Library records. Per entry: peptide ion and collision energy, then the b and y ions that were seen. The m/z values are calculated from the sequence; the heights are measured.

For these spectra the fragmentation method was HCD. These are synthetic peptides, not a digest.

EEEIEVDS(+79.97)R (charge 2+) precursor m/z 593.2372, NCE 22
-----
> 175.119, 5 = y1
> 259.092, 22 = b2
> 342.117, 11 = y2
> 388.135, 28 = b3
> 399.673, 7 = y6++
> 457.144, 26 = y3
> 464.195, 6 = y7++
> 501.219, 11 = b4
> 556.213, 56 = y4
> 630.262, 7 = b5
> 685.255, 100 = y5
> 798.339, 36 = y6
> 927.382, 28 = y7
-----

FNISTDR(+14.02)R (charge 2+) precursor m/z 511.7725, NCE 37
-----
> 175.119, 36 = y1
> 262.119, 100 = b2
> 324.675, 6 = y5++
> 345.236, 29 = y2
> 375.203, 11 = b3
> 381.217, 11 = y6++
> 438.238, 30 = y7++
> 648.342, 11 = y5
> 761.426, 6 = y6
-----

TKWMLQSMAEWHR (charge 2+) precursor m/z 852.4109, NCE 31
-----
> 175.119, 45 = y1
> 230.150, 63 = b2
> 312.178, 23 = y2
> 416.229, 54 = b3
> 498.257, 28 = y3
> 547.270, 37 = b4
> 579.280, 15 = y9++
> 627.300, 12 = y4
> 660.354, 14 = b5
> 698.337, 35 = y5
> 737.840, 32 = y11++
> 788.412, 12 = b6
> 801.887, 21 = y12++
> 829.377, 34 = y6
> 916.409, 83 = y7
> 1044.468, 89 = y8
> 1157.552, 100 = y9
> 1288.593, 83 = y10
> 1474.672, 66 = y11
-----

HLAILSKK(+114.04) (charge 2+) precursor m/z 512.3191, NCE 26
-----
> 251.150, 82 = b2
> 261.156, 18 = y1
> 322.187, 13 = b3
> 389.251, 7 = y2
> 435.271, 15 = b4
> 476.283, 15 = y3
> 548.355, 8 = b5
> 589.367, 19 = y4
> 635.388, 4 = b6
> 702.451, 19 = y5
> 763.482, 7 = b7
> 773.488, 100 = y6
> 886.572, 26 = y7
-----

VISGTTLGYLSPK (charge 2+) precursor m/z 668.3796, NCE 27
-----
> 147.113, 1 = y1
> 213.160, 53 = b2
> 244.166, 11 = y2
> 300.192, 8 = b3
> 331.198, 15 = y3
> 357.213, 1 = b4
> 444.282, 4 = y4
> 458.261, 2 = b5
> 559.309, 3 = b6
> 562.303, 2 = y11++
> 607.345, 4 = y5
> 618.845, 4 = y12++
> 664.366, 23 = y6
> 777.451, 10 = y7
> 878.498, 13 = y8
> 979.546, 6 = y9
> 1036.567, 14 = y10
> 1123.599, 100 = y11
> 1236.683, 2 = y12
-----